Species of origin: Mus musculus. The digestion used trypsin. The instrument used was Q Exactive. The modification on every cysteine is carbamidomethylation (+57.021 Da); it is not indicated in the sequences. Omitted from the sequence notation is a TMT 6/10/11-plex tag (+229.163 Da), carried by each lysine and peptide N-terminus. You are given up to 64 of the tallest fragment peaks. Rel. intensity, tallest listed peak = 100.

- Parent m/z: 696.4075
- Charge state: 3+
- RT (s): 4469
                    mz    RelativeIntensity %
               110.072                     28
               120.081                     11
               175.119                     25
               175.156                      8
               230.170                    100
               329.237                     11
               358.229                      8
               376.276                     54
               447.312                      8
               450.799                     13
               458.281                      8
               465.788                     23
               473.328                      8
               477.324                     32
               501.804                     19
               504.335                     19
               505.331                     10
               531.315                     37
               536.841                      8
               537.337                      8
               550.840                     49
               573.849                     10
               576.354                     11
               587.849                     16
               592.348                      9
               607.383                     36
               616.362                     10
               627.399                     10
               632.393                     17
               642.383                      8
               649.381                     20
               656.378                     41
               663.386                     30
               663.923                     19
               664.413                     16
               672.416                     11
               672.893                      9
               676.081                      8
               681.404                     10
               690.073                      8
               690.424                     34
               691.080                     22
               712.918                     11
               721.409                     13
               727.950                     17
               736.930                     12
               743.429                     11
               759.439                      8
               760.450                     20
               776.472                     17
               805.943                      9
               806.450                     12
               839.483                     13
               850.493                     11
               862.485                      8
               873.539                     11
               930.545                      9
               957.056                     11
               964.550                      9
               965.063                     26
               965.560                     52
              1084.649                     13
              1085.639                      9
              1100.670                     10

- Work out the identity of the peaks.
  230.170 (whole tag), 376.276 (y1), 656.378 (b7++), 477.324 (y2), 663.386 (y4), 110.072 (imm. H), 465.788 (b4++), 776.472 (y5), 587.849 (b6++), 806.450 (b10++ iso1), 712.918 (b8++), 592.348 (y3), 805.943 (b10++), 759.439 (y5-NH3), 458.281 (b2)

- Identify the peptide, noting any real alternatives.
  IDKDMIHIADTK, very strong, 99%

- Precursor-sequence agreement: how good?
  m/z calculated: 696.4094. Resulting error: -2.8 ppm.